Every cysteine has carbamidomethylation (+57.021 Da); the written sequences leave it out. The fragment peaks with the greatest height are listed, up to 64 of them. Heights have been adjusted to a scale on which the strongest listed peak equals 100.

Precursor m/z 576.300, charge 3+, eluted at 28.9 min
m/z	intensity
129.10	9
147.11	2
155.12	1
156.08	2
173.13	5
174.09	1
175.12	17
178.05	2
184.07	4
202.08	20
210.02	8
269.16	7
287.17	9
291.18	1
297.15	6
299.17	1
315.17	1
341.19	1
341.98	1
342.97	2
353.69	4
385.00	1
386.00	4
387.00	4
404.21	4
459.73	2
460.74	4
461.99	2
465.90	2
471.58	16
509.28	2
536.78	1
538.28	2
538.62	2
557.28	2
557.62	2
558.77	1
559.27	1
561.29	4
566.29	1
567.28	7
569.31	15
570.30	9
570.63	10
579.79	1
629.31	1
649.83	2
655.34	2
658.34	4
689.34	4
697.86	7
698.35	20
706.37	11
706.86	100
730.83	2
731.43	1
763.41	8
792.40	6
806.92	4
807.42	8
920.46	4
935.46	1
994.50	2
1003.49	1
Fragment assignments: 174.09 [a3], 175.12 [y1], 184.07 [b3-H2O], 202.08 [b3], 287.17 [a4], 297.15 [b4-H2O], 315.17 [b4], 341.19 [PSR internal], 353.69 [y6++], 404.21 [y7++], 459.73 [y8-NH3++], 460.74 [b9++], 509.28 [y13+++], 538.28 [y14+++], 538.62 [y14+++ isotope], 569.31 [y5], 570.30 [parent-H2O+++], 570.63 [parent-NH3+++], 579.79 [b11++], 649.83 [y11-NH3++], 655.34 [b7], 658.34 [y11++], 689.34 [y6-NH3], 697.86 [y12-H2O++], 698.35 [y12-NH3++], 706.37 [y6], 706.86 [y12++], 763.41 [y13++], 792.40 [b8], 806.92 [y14++], 807.42 [y7], 920.46 [b9], 1003.49 [b10-H2O]
Putative IDs:
#1 GGSLPSRHQTHGSHLR, probability 99%
PTMs: none
Molecular formula: C71H115N29O22
Theoretical neutral mass: 1725.8771 Da
Matched intensity: 75%
Protein: Basement membrane-specific heparan sulfate proteoglycan core protein (HSPG2, P98160)
Protein's organism: Homo sapiens
Order not fixed by the main ion series: S6-R7, G12-L15

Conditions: In terms of species, the sample is from Homo sapiens. Conditions of this sample: material: lung tissue; clinical group: lung adenocarcinoma tumor; method: nanoLC-MS/MS, Q Exactive Plus, data-dependent, label-free. Digestion: trypsin. Fragmentation by HCD.